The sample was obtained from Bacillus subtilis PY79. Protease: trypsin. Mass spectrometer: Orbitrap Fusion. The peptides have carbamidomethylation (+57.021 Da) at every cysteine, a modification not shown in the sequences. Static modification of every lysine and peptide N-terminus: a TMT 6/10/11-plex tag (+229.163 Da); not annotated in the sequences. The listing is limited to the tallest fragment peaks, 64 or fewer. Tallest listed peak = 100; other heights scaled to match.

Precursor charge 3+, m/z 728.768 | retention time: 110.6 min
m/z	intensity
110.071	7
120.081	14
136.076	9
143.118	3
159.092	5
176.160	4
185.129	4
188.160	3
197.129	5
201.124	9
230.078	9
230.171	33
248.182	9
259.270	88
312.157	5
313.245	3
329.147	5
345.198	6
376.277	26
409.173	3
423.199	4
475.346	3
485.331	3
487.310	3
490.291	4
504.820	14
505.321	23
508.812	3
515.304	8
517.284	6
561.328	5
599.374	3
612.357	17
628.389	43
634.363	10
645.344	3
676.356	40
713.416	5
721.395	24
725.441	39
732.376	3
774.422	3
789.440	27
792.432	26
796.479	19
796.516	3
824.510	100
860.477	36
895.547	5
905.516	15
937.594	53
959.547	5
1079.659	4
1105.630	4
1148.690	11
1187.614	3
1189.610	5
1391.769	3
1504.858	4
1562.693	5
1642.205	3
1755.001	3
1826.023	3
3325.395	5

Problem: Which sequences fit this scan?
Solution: N[+0.9840]AVLPVIAASLLASEEK
Conf.: 99%

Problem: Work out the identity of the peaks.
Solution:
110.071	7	?
120.081	14	?
136.076	9	?
143.118	3	?
159.092	5	?
176.160	4	?
185.129	4	IA internal
188.160	3	?
197.129	5	PV internal
201.124	9	SL internal
230.078	9	?
230.171	33	cleaved tag
248.182	9	?
259.270	88	?
312.157	5	?
313.245	3	?
329.147	5	?
345.198	6	b1
376.277	26	y1
409.173	3	?
423.199	4	?
475.346	3	?
485.331	3	?
487.310	3	a3
490.291	4	?
504.820	14	?
505.321	23	y2
508.812	3	?
515.304	8	b3
517.284	6	?
561.328	5	?
599.374	3	?
612.357	17	?
628.389	43	b4
634.363	10	y3
645.344	3	?
676.356	40	?
713.416	5	?
721.395	24	y4
725.441	39	b5
732.376	3	?
774.422	3	y5-18
789.440	27	?
792.432	26	y5
796.479	19	?
796.516	3	a6
824.510	100	b6
860.477	36	?
895.547	5	?
905.516	15	y6
937.594	53	b7
959.547	5	?
1079.659	4	?
1105.630	4	y8
1148.690	11	b10-18
1187.614	3	?
1189.610	5	?
1391.769	3	?
1504.858	4	?
1562.693	5	?
1642.205	3	?
1755.001	3	?
1826.023	3	?
3325.395	5	?